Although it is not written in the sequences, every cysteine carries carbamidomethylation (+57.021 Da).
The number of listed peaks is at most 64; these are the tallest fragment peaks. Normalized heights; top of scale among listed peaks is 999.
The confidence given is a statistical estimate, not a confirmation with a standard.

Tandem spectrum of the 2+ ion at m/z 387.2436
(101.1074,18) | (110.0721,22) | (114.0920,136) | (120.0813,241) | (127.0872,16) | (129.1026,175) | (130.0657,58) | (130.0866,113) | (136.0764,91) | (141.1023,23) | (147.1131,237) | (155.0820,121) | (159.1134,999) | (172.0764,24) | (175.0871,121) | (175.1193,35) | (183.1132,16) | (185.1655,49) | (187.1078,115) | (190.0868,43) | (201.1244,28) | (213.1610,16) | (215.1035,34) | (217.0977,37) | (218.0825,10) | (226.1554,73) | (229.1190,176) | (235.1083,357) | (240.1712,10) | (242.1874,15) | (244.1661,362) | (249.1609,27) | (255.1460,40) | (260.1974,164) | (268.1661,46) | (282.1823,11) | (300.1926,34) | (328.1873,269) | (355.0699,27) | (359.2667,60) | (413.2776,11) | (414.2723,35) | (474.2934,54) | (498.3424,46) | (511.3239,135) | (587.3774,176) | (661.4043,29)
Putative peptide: SVLDVIK
Confidence: uncertain, 50%
Other contenders: SVIDVIK (uncertain, 50%)
The sequence fits with Ile and with Leu.
Annotated peaks under the best match:
(101.1074,18) (imm(K)) | (110.0721,22) (none) | (114.0920,136) (none) | (120.0813,241) (none) | (127.0872,16) (none) | (129.1026,175) (y1-H2O+) | (130.0657,58) (none) | (130.0866,113) (y1-NH3+) | (136.0764,91) (none) | (141.1023,23) (none) | (147.1131,237) (y1+) | (155.0820,121) (none) | (159.1134,999) (a2+) | (172.0764,24) (none) | (175.0871,121) (none) | (175.1193,35) (none) | (183.1132,16) (none) | (185.1655,49) (none) | (187.1078,115) (b2+) | (190.0868,43) (none) | (201.1244,28) (none) | (213.1610,16) (none) | (215.1035,34) (none) | (217.0977,37) (none) | (218.0825,10) (none) | (226.1554,73) (none) | (229.1190,176) (none) | (235.1083,357) (none) | (240.1712,10) (none) | (242.1874,15) (y2-H2O+) | (244.1661,362) (none) | (249.1609,27) (none) | (255.1460,40) (none) | (260.1974,164) (y2+) | (268.1661,46) (none) | (282.1823,11) (b3-H2O+) | (300.1926,34) (b3+) | (328.1873,269) (internal-VLD) | (355.0699,27) (none) | (359.2667,60) (y3+) | (413.2776,11) (none) | (414.2723,35) (none) | (474.2934,54) (y4+) | (498.3424,46) (none) | (511.3239,135) (none) | (587.3774,176) (y5+) | (661.4043,29) (none)

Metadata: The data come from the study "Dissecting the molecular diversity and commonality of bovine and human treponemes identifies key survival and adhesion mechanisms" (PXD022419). Sample conditions: material: cell pellet. The protease here was trypsin. Measurements were performed with Q Exactive as the instrument.